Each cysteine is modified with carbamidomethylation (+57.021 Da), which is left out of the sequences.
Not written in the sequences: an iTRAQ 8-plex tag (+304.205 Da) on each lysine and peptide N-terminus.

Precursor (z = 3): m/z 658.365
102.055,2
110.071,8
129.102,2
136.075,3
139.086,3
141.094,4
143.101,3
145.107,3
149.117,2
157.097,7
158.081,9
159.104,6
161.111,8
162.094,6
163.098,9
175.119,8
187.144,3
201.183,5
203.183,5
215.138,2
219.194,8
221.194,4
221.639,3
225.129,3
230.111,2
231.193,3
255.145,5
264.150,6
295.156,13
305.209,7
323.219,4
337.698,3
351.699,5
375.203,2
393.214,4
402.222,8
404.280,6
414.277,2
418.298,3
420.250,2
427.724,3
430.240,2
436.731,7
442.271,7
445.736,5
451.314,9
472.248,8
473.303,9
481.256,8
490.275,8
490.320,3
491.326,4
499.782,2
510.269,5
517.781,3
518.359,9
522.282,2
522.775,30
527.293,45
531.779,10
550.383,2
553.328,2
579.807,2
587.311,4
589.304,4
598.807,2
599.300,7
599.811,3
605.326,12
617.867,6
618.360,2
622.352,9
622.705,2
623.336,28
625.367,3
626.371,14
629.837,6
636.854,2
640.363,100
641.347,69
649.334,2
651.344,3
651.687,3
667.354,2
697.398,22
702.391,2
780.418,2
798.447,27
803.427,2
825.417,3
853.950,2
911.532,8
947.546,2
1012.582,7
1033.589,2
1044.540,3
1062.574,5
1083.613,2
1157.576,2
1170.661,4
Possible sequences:
  HM[Oxidation]ITSATLTGIPSAPR - firm, 99%
Mods: oxidation on M2
Formula: C78[13C]7H145N24[15N]O26S
Intensity explained: 36%
Backbone bonds with an ion: 13 of 15
Organism: Phaeodactylum tricornutum
Precursor neutral mass: 1972.073 Da
Annotated peaks: immonium H (110.071), y(1) (175.119), b(1)²⁺ (221.639), y(2)-NH3 (255.145), y(5)²⁺ (264.150), b(2)²⁺ (295.156), b(3)²⁺ (351.699), b(4)-H2O²⁺ (393.214), b(4)²⁺ (402.222), a(1) (414.277), y(4) (430.240), b(5)-H2O²⁺ (436.731), b(1) (442.271), b(5)²⁺ (445.736), b(6)-H2O²⁺ (472.248), b(6)²⁺ (481.256), y(5)-NH3 (510.269), b(7)-H2O²⁺ (522.775), y(5) (527.293), b(7)²⁺ (531.779), b(2) (589.304), b(9)-H2O²⁺ (629.837), b(10)²⁺ (667.354), y(7) (697.398), b(3) (702.391), y(8) (798.447), b(4) (803.427), y(9) (911.532), y(10) (1012.582), b(7)-H2O (1044.540), y(11) (1083.613)

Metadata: The sample was obtained from Phaeodactylum tricornutum. Sample details: material: cells. Enzymatic digestion was performed using trypsin. MS/MS acquired on LTQ Orbitrap Velos.